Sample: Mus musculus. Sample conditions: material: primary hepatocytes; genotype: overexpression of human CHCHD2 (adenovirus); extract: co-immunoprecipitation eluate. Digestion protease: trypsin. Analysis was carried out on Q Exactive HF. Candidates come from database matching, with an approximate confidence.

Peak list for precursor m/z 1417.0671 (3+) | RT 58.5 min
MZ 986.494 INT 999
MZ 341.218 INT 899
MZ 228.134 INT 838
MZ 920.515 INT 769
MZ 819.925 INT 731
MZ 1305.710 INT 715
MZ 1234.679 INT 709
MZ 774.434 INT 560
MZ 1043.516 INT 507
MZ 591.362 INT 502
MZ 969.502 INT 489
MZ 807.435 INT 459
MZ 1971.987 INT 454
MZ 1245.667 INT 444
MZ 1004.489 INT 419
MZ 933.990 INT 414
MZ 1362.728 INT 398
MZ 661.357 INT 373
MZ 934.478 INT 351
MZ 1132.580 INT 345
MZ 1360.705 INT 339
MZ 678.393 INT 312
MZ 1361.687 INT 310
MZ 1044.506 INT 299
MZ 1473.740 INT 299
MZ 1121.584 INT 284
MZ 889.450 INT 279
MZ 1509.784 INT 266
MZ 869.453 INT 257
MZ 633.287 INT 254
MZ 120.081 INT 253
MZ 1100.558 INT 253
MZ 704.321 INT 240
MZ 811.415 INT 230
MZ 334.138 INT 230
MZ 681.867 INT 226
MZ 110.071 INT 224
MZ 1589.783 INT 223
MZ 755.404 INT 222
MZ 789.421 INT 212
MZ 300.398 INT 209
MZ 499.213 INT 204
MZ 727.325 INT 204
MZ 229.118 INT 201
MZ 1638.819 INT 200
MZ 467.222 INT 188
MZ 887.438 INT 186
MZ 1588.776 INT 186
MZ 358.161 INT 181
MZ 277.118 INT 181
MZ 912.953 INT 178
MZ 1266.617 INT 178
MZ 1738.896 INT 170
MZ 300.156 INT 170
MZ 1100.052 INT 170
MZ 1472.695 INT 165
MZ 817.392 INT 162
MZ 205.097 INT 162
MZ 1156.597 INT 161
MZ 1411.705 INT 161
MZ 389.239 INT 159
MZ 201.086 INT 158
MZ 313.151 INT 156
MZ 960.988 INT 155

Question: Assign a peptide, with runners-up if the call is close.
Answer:
- LNLIHSEISNLAGFEVEAIINPTNADIDLKDDLGNTLEK (99%)

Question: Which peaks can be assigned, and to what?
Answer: 389.239 = y3, 661.357 = y6, 774.434 = y7, 889.450 = y8, 1004.489 = y9, 1132.580 = y10, 1245.667 = y11, 1360.705 = y12, 1588.776 = y14, 887.438 = y16++, 1971.987 = y18, 986.494 = y18++, 1043.516 = y19++, 1100.052 = y20++, 1156.597 = y21++, 228.134 = b2, 341.218 = b3, 591.362 = b5, 678.393 = b6, 807.435 = b7, 920.515 = b8, 1121.584 = b10, 1234.679 = b11, 1305.710 = b12, 1362.728 = b13, 681.867 = b13++, 1509.784 = b14, 755.404 = b14++, 1638.819 = b15, 819.925 = b15++, 869.453 = b16++, 933.990 = b17++, 969.502 = b18++, 1361.687 = y25-H2O++, 789.421 = b7-H2O, 811.415 = b15-NH3++, 960.988 = b18-NH3++, 201.086 = internal-EA, 205.097 = internal-GF, 229.118 = internal-EV, 277.118 = internal-FE, 300.156 = internal-VEA, 313.151 = internal-NPT, 334.138 = internal-GFE, 358.161 = internal-EVE, 467.222 = internal-IHSE, 499.213 = internal-PTNAD, 110.071 = imm. H, 120.081 = imm. F, 1100.558 = y20++ M+1, 1589.783 = y14 M+1

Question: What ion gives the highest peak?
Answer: The signal at m/z 986.494 is annotated y18++: the last 18 residues (PTNADIDLKDDLGNTLEK), charge 2+.

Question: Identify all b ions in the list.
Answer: b2, b3, b5, b6, b7, b8, b10, b11, b12, b13, b14, b15, b16, b17 and b18.

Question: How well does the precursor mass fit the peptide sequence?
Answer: Using the theoretical m/z of 1417.0673, one obtains an error of -0.2 ppm.